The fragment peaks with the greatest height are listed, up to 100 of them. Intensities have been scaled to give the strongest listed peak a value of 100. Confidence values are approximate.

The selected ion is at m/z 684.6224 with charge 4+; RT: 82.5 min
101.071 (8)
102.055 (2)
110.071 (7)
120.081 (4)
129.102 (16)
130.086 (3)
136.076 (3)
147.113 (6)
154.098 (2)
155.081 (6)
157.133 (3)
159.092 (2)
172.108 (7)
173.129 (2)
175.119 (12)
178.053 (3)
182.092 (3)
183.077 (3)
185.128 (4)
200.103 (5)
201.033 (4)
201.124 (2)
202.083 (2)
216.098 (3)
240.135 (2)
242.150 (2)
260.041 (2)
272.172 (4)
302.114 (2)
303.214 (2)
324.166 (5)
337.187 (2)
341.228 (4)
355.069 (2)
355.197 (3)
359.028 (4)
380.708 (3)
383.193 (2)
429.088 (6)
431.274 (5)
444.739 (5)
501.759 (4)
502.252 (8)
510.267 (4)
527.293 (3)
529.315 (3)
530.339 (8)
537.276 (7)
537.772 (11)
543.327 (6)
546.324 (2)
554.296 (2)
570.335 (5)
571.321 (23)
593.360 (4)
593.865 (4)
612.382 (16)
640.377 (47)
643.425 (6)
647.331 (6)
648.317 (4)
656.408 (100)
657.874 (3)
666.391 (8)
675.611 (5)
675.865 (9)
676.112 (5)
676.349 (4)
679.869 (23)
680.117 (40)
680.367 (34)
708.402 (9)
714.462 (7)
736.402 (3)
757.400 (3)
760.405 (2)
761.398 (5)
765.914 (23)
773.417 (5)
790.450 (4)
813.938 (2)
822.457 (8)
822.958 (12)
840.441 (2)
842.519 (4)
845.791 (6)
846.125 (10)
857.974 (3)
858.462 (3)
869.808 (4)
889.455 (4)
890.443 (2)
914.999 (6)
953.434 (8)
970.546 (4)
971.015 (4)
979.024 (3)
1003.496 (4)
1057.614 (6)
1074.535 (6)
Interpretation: QASIQHIQNAIDTEKSQQALVQKR at M+1 (confidence 0.90)
Elemental formula: C115H196N38O39 | Calculated monoisotopic mass: 2733.4522 Da | Bond coverage: 18 of 23 | From protein: ATP synthase peripheral stalk subunit b, mitochondrial (ATP5PB, P24539) | Observed mass: 2734.460 Da (M+1 peak) | Order taken from the database: Q1-A2, S3-Q5, H6-I7, S16-Q17
Annotation:
- y1, 175.12
- y2, 303.21
- y3, 431.27
- y4, 530.34
- y5, 643.43
- y6, 714.46
- y7, 842.52
- y9, 1057.61
- y9^2+, 529.32
- y10^2+, 593.36
- y11^2+, 657.87
- y12^2+, 708.40
- y13^2+, 765.91
- y14^2+, 822.46
- y15^2+, 857.97
- y16^2+, 915.00
- y17^2+, 979.02
- y19^3+, 736.40
- y22^3+, 845.79
- b2, 200.10
- y13-NH3^2+, 757.40
- y14-NH3^2+, 813.94
- b2-H2O, 182.09
- b2-NH3, 183.08
- b4-NH3, 383.19
- b5-H2O, 510.27
- b6-H2O, 647.33
- b6-NH3, 648.32
- b6-H2O^2+, 324.17
- b7-H2O, 760.41
- b7-NH3, 761.40
- b7-H2O^2+, 380.71
- b8-NH3, 889.46
- b8-H2O^2+, 444.74
- b9-NH3, 1003.50
- b9-H2O^2+, 501.76
- b9-NH3^2+, 502.25
- b10-NH3, 1074.54
- b10-H2O^2+, 537.28
- b10-NH3^2+, 537.77
- a1, 101.07
- a2, 172.11
- parent-H2O^4+, 679.87
- parent-NH3^4+, 680.12
- internal AI-CO, 157.13
- internal SI-CO, 173.13
- internal AI, 185.13
- internal SI, 201.12
- internal SQ, 216.10
- internal IQ, 242.15
- immonium E, 102.06
- immonium H, 110.07
- y10^2+ 13C, 593.87
- parent-NH3^4+ 13C, 680.37
- y14^2+ 13C, 822.96
- y22^3+ 13C, 846.13

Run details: Species sampled: Homo sapiens. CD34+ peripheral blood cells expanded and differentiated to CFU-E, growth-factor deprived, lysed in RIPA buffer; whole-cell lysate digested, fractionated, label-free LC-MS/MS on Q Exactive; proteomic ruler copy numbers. Conditions of this sample: strain: primary erythroid progenitor (CFU-E) cells; material: whole cell lysate; clinical group: healthy donor; treatment: unstimulated, growth factor deprived; method: label-free LC-MS/MS, Q Exactive. Protease for the digest: trypsin. Fragmentation = HCD.